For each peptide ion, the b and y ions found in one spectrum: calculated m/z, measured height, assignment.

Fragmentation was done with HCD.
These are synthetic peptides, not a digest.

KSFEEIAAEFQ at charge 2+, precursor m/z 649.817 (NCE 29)
mass=147.076 | int=999 | label=y1,
mass=294.145 | int=849 | label=y2,
mass=363.203 | int=20 | label=b3,
mass=403.208 | int=30 | label=b7^2,
mass=423.187 | int=50 | label=y3,
mass=438.727 | int=30 | label=b8^2,
mass=492.245 | int=30 | label=b4,
mass=494.225 | int=40 | label=y4,
mass=503.248 | int=20 | label=b9^2,
mass=565.262 | int=70 | label=y5,
mass=621.288 | int=80 | label=b5,
mass=678.346 | int=20 | label=y6,
mass=734.372 | int=210 | label=b6,
mass=805.409 | int=220 | label=b7,
mass=876.446 | int=250 | label=b8,
mass=1005.489 | int=659 | label=b9,
mass=1152.557 | int=240 | label=b10

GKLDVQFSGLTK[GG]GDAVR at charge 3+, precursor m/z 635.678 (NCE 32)
mass=175.119 | int=170 | label=y1,
mass=186.124 | int=350 | label=b2,
mass=257.155 | int=10 | label=b5^2,
mass=274.187 | int=50 | label=y2,
mass=299.208 | int=120 | label=b3,
mass=321.184 | int=20 | label=b6^2,
mass=345.224 | int=300 | label=y3,
mass=380.209 | int=130 | label=y6^2,
mass=414.235 | int=120 | label=b4,
mass=430.733 | int=270 | label=y7^2,
mass=438.235 | int=20 | label=b8^2,
mass=460.251 | int=110 | label=y4,
mass=466.745 | int=10 | label=b9^2,
mass=487.275 | int=50 | label=y8^2,
mass=513.303 | int=100 | label=b5,
mass=515.786 | int=40 | label=y9^2,
mass=517.273 | int=999 | label=y5,
mass=559.302 | int=40 | label=y10^2,
mass=573.811 | int=10 | label=b11^2,
mass=632.836 | int=60 | label=y11^2,
mass=641.362 | int=120 | label=b6,
mass=696.865 | int=20 | label=y12^2,
mass=746.399 | int=50 | label=y13^2,
mass=759.411 | int=390 | label=y6,
mass=788.430 | int=60 | label=b7,
mass=803.913 | int=60 | label=y14^2,
mass=816.423 | int=20 | label=b15^2,
mass=860.458 | int=549 | label=y7,
mass=875.462 | int=30 | label=b8,
mass=932.484 | int=150 | label=b9,
mass=973.543 | int=80 | label=y8,
mass=1030.564 | int=220 | label=y9,
mass=1045.568 | int=110 | label=b10,
mass=1117.596 | int=240 | label=y10,
mass=1146.615 | int=40 | label=b11,
mass=1264.664 | int=150 | label=y11,
mass=1392.723 | int=20 | label=y12

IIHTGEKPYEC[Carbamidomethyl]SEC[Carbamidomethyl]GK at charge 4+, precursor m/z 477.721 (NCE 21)
mass=147.113 | int=31 | label=y1,
mass=182.586 | int=20 | label=y3^2,
mass=204.134 | int=61 | label=y2,
mass=227.175 | int=41 | label=b2,
mass=247.107 | int=20 | label=y4^2,
mass=290.623 | int=92 | label=y5^2,
mass=364.165 | int=367 | label=y3,
mass=364.234 | int=71 | label=b3,
mass=370.639 | int=153 | label=y6^2,
mass=390.205 | int=204 | label=b10^3,
mass=443.548 | int=214 | label=b11^3,
mass=465.282 | int=10 | label=b4,
mass=472.559 | int=51 | label=b12^3,
mass=493.208 | int=377 | label=y4,
mass=515.550 | int=61 | label=y13^3,
mass=520.282 | int=61 | label=b9^2,
mass=561.236 | int=255 | label=y14^3,
mass=565.218 | int=31 | label=y9^2,
mass=580.240 | int=591 | label=y5,
mass=584.803 | int=530 | label=b10^2,
mass=587.924 | int=20 | label=b15^3,
mass=598.931 | int=999 | label=y15^3,
mass=629.266 | int=20 | label=y10^2,
mass=651.346 | int=51 | label=b6,
mass=664.819 | int=214 | label=b11^2,
mass=693.787 | int=20 | label=y11^2,
mass=708.335 | int=112 | label=b12^2,
mass=722.298 | int=61 | label=y12^2,
mass=740.270 | int=163 | label=y6,
mass=772.821 | int=122 | label=y13^2

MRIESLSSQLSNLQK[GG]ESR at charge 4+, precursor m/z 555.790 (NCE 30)
mass=175.119 | int=110 | label=y1,
mass=201.120 | int=130 | label=b3^2,
mass=262.151 | int=300 | label=y2,
mass=265.641 | int=20 | label=b4^2,
mass=288.149 | int=60 | label=b2,
mass=309.157 | int=90 | label=b5^2,
mass=317.169 | int=90 | label=y4^2,
mass=365.699 | int=50 | label=b6^2,
mass=381.199 | int=50 | label=y5^2,
mass=391.194 | int=340 | label=y3,
mass=401.233 | int=40 | label=b3,
mass=409.215 | int=180 | label=b7^2,
mass=437.741 | int=160 | label=y6^2,
mass=439.569 | int=20 | label=y10^3,
mass=452.731 | int=30 | label=b8^2,
mass=468.579 | int=30 | label=y11^3,
mass=494.762 | int=100 | label=y7^2,
mass=530.276 | int=280 | label=b4,
mass=538.278 | int=430 | label=y8^2,
mass=594.820 | int=549 | label=y9^2,
mass=617.308 | int=999 | label=b5,
mass=633.331 | int=549 | label=y4,
mass=658.849 | int=100 | label=y10^2,
mass=730.392 | int=729 | label=b6,
mass=745.882 | int=180 | label=y12^2,
mass=761.390 | int=480 | label=y5,
mass=817.424 | int=320 | label=b7,
mass=874.474 | int=240 | label=y6,
mass=904.456 | int=80 | label=b8,
mass=988.517 | int=180 | label=y7,
mass=1032.514 | int=100 | label=b9,
mass=1075.549 | int=280 | label=y8,
mass=1188.633 | int=110 | label=y9